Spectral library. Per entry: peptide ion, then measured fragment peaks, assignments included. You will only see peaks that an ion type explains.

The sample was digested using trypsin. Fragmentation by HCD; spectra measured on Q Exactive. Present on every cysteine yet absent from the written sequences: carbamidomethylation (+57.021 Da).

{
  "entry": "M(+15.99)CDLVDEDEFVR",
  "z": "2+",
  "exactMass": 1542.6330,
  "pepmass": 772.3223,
  "masses": [909.393,423.099,1008.462,308.073,175.119,1236.572,794.366,1121.546,550.297,120.081,536.183,359.101,665.324,421.255,508.188,244.075,185.165,1396.601,213.159],
  "heights": [999,783,718,582,428,393,325,324,306,273,248,178,168,145,136,87,81,75,74],
  "annotation": ["y7","b3","y8","b2","y1","y10","y6","y9","y4","immonium F","b4","b3-64","y5","y3","a4","b2-64","internal LV-28","y11","internal LV"]
}
Match confidence: almost certain, 99%

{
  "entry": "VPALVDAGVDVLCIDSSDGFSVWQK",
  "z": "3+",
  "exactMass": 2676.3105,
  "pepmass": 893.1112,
  "masses": [937.497,461.250,1255.558,1036.566,647.350,381.249,723.402,246.127,851.439,389.148,274.121,1140.529,282.181,258.144,480.317,315.145,275.171,1053.499,496.276,966.466,1368.641,822.471,1149.651,560.318,666.381,595.344,257.160,1528.670,353.254,268.165,343.161,187.107],
  "heights": [999,799,468,392,327,320,317,313,289,278,267,265,227,227,213,204,203,181,180,176,175,174,172,150,148,143,141,123,108,100,92,78],
  "annotation": ["b10","y3","y11","b11","y5","b4","b8","internal LC-28","y7","internal CID","internal LC","y10","internal PAL","y2-17","b5","internal WQ","y2","y9","internal PALVD","y8","y12","b9","b12","y4","b7","b6","y2-18","y13","a4","b3","internal VDAG","internal SV"]
}
Match confidence: highly likely, 95%

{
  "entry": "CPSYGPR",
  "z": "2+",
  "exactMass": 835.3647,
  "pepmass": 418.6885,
  "masses": [70.066,133.043,579.289,329.193,338.674,136.076,409.684,492.256,676.341,175.119,230.095,185.092,258.091,167.081,312.166,272.172,255.145,157.097],
  "heights": [999,762,750,522,460,448,335,325,312,254,121,120,113,108,97,97,92,86],
  "annotation": ["immonium P","a1","y5","y3","y6(2+)","immonium Y","prec-18(2+)","y4","y6","y1","a2","internal PS","b2","internal PS-18","y3-17","y2","y2-17","internal PS-28"]
}
Match confidence: almost certain, 99%